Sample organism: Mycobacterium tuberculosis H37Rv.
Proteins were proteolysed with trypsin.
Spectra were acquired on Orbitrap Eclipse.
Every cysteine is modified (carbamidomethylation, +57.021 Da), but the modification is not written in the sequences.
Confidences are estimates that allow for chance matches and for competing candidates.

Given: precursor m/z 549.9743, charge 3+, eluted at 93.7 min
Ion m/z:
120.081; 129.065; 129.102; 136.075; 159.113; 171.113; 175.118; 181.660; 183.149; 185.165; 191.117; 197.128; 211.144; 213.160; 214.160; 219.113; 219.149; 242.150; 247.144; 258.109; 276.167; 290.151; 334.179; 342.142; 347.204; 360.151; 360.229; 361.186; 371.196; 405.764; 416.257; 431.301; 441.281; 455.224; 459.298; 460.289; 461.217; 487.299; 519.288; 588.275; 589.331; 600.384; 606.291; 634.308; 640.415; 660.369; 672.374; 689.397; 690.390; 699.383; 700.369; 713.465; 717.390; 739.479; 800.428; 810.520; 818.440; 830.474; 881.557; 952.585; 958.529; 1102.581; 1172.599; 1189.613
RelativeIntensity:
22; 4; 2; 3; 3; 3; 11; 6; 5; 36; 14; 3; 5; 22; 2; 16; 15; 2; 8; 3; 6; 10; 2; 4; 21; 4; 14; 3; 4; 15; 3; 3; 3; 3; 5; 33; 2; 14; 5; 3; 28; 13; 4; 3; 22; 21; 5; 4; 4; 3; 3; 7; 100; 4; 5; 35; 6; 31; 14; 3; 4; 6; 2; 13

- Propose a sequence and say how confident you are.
  IVFVSGSQLGAELATR, 99%

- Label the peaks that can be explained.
  120.081 immonium F | 129.065 internal GA | 171.113 internal LG | 175.118 y(1) | 185.165 a(2) | 213.160 b(2) | 219.149 internal VF-CO | 242.150 internal QL | 247.144 internal VF | 258.109 internal GAE | 276.167 y(2) | 334.179 internal FVS | 347.204 y(3) | 360.151 internal SGSQ | 360.229 b(3) | 371.196 internal LGAE | 431.301 a(4) | 441.281 b(4)-H2O | 459.298 b(4) | 460.289 y(4) | 589.331 y(5) | 660.369 y(6) | 672.374 b(7)-H2O | 690.390 b(7) | 699.383 y(7)-H2O | 700.369 y(7)-NH3 | 717.390 y(7) | 800.428 b(8)-H2O | 818.440 b(8) | 830.474 y(8) | 958.529 y(9) | 1102.581 y(11) | 1172.599 y(12)-NH3 | 1189.613 y(12)
Probably co-isolated: FAAPLIAAGLR, charge 2, m/z 550.33; its peaks: 219.113 b(2) | 290.151 b(3) | 487.299 y(5) | 600.384 y(6) | 713.465 y(7) | 810.520 y(8) | 881.557 y(9)